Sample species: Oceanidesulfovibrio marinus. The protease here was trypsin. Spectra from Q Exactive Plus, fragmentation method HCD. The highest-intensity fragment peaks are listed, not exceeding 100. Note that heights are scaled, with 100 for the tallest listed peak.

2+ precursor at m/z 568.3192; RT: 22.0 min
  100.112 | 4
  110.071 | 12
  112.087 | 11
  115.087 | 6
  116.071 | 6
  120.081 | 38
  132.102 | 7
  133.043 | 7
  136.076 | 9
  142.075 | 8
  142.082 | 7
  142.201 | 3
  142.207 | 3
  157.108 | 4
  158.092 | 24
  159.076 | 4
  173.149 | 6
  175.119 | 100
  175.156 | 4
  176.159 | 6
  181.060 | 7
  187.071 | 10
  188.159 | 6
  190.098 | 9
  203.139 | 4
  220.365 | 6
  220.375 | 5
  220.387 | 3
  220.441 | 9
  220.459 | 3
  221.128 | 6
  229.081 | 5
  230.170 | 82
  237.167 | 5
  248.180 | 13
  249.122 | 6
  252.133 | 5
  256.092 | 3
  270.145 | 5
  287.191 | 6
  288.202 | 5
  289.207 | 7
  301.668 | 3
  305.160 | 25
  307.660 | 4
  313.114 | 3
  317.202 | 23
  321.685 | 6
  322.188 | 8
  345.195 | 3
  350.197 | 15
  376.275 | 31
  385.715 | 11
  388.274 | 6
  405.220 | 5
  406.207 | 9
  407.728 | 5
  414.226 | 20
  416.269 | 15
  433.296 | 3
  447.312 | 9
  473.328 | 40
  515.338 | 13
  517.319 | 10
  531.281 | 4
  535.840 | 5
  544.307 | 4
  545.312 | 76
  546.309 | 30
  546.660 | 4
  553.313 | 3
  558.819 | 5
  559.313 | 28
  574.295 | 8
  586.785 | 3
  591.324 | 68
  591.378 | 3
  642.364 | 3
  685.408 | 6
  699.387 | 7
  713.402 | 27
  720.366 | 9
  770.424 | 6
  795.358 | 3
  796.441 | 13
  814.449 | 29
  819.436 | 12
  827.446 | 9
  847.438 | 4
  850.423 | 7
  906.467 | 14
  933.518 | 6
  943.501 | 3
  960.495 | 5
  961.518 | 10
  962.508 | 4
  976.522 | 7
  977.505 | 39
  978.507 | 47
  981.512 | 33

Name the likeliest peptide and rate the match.
[TMT6plex]-SVEPATFR, 99%

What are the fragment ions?
175.119 (y(1)), 322.188 (y(2)), 591.324 (y(5)), 720.366 (y(6)), 819.436 (y(7)), 317.202 (b(1)), 416.269 (b(2)), 545.312 (b(3)), 642.364 (b(4)), 713.402 (b(5)), 814.449 (b(6)), 961.518 (b(7)), 157.108 (y(1)-H2O), 158.092 (y(1)-NH3), 305.160 (y(2)-NH3), 405.220 (y(3)-H2O), 406.207 (y(3)-NH3), 574.295 (y(5)-NH3), 796.441 (b(6)-H2O), 943.501 (b(7)-H2O), 289.207 (a(1)), 388.274 (a(2)), 517.319 (a(3)), 685.408 (a(5)), 933.518 (a(7)), 559.313 (p-H2O^2+), 221.128 (int. TF-CO), 249.122 (int. TF), 252.133 (int. PAT-H2O), 270.145 (int. PAT), 112.087 (R-NH3 immonium), 120.081 (F immonium), 230.170 (whole tag)